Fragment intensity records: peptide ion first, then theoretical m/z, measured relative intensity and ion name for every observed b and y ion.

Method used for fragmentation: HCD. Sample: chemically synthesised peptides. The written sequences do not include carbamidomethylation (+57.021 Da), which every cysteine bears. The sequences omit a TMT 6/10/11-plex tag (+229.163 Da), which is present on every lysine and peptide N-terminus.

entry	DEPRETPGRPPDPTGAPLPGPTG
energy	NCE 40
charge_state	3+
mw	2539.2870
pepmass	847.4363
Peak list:
> 177.087 = 24 y_2
> 274.140 = 100 y_3
> 331.161 = 33 y_4
> 345.197 = 49 b_1
> 364.200 = 3 b_4++
> 428.214 = 49 y_5
> 428.722 = 2 b_5++
> 474.240 = 40 b_2
> 479.246 = 2 b_6++
> 541.298 = 2 y_6
> 556.283 = 2 b_8++
> 571.292 = 2 b_3
> 634.333 = 8 b_9++
> 715.375 = 2 y_15++
> 727.394 = 3 b_4
> 731.386 = 4 b_11++
> 788.899 = 48 b_12++
> 856.436 = 2 b_5
> 907.458 = 1 y_19++
> 916.460 = 4 b_15++
> 951.979 = 3 b_16++
> 964.510 = 1 y_11
> 1000.505 = 3 b_17++
> 1034.035 = 1 y_21++
> 1057.047 = 3 b_18++
> 1111.558 = 2 b_8
> 1134.084 = 2 b_20++
END

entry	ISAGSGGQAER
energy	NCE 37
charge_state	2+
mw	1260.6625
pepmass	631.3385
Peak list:
> 175.119 = 80 y_1
> 343.254 = 41 b_1
> 375.199 = 6 y_3
> 430.286 = 27 b_2
> 501.323 = 19 b_3
> 558.345 = 13 b_4
> 560.279 = 6 y_5
> 617.300 = 6 y_6
> 645.377 = 18 b_5
> 702.398 = 17 b_6
> 759.420 = 15 b_7
> 761.354 = 19 y_8
> 832.391 = 17 y_9
> 887.478 = 35 b_8
> 919.423 = 100 y_10
> 958.516 = 15 b_9
> 1087.558 = 33 b_10
END

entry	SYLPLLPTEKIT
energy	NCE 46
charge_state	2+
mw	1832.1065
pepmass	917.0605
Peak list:
> 317.202 = 100 b_1
> 480.266 = 80 b_2
> 590.407 = 6 y_3
> 593.350 = 43 b_3
> 690.402 = 7 b_4
> 719.450 = 3 y_4
> 803.486 = 10 b_5
> 820.498 = 2 y_5
> 916.570 = 2 b_6
> 917.551 = 10 y_6
> 1030.635 = 2 y_7
> 1240.771 = 1 y_9
END

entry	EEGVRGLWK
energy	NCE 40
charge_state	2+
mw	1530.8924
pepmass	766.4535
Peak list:
> 359.213 = 73 b_1
> 376.276 = 100 y_1
> 429.238 = 5 b_6++
> 444.784 = 4 y_5++
> 488.255 = 62 b_2
> 494.319 = 5 y_6++
> 522.829 = 73 y_7++
> 545.277 = 56 b_3
> 562.355 = 65 y_2
> 587.351 = 47 y_8++
> 644.345 = 38 b_4
> 675.439 = 18 y_3
> 732.461 = 84 y_4
> 800.446 = 44 b_5
> 857.468 = 11 b_6
> 970.552 = 15 b_7
> 1044.652 = 27 y_7
> 1156.631 = 35 b_8
> 1173.694 = 25 y_8
END

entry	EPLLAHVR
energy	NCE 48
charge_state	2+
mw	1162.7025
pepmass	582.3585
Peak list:
> 175.119 = 100 y_1
> 274.187 = 17 y_2
> 359.213 = 90 b_1
> 411.246 = 13 y_3
> 445.768 = 2 b_6++
> 456.266 = 26 b_2
> 482.283 = 10 y_4
> 569.350 = 69 b_3
> 595.367 = 9 y_5
> 682.434 = 55 b_4
> 708.452 = 4 y_6
> 753.471 = 30 b_5
> 805.504 = 29 y_7
END

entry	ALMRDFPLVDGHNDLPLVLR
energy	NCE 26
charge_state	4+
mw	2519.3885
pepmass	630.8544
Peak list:
> 527.952 = 20 b_12+++
> 565.966 = 20 b_13+++
> 567.325 = 40 y_10++
> 597.408 = 70 y_5
> 604.308 = 100 b_14+++
> 642.003 = 60 b_15+++
> 694.384 = 50 b_10++
> 710.492 = 10 y_6
> 722.895 = 20 b_11++
> 825.519 = 10 y_7
> 939.562 = 10 y_8
END

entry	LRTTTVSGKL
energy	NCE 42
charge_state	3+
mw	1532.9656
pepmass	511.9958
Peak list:
> 132.102 = 5 y_1
> 250.181 = 14 b_2++
> 300.705 = 2 b_3++
> 317.210 = 1 y_4++
> 343.254 = 11 b_1
> 351.229 = 2 b_4++
> 366.744 = 2 y_5++
> 401.753 = 14 b_5++
> 451.287 = 5 b_6++
> 489.360 = 13 y_2
> 494.803 = 6 b_7++
> 499.355 = 3 b_2
> 523.314 = 5 b_8++
> 546.381 = 37 y_3
> 596.367 = 4 y_9++
> 633.413 = 100 y_4
> 701.451 = 1 b_4
> 732.482 = 20 y_5
> 802.498 = 6 b_5
> 833.529 = 7 y_6
> 901.567 = 4 b_6
> 934.577 = 3 y_7
> 988.599 = 2 b_7
> 1035.625 = 4 y_8
> 1045.620 = 9 b_8
END

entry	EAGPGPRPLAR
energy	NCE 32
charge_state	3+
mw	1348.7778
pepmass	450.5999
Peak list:
> 175.119 = 53 y_1
> 228.650 = 7 y_4++
> 246.156 = 3 y_2
> 355.227 = 3 y_6++
> 359.213 = 11 b_1
> 430.250 = 18 b_2
> 432.264 = 4 y_8++
> 447.753 = 31 b_7++
> 456.293 = 74 y_4
> 460.775 = 7 y_9++
> 487.271 = 100 b_3
> 496.293 = 41 y_10++
> 552.822 = 36 b_9++
> 584.324 = 5 b_4
> 588.340 = 55 b_10++
> 641.346 = 50 b_5
> 991.580 = 2 y_10
END

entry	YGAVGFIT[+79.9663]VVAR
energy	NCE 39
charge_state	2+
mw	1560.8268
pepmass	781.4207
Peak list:
> 175.119 = 100 y_1
> 246.156 = 25 y_2
> 345.224 = 19 y_3
> 393.234 = 51 b_1
> 444.293 = 30 y_4
> 450.255 = 42 b_2
> 521.292 = 78 b_3
> 620.361 = 45 b_4
> 677.382 = 63 b_5
> 824.450 = 57 b_6
> 937.534 = 12 b_7
END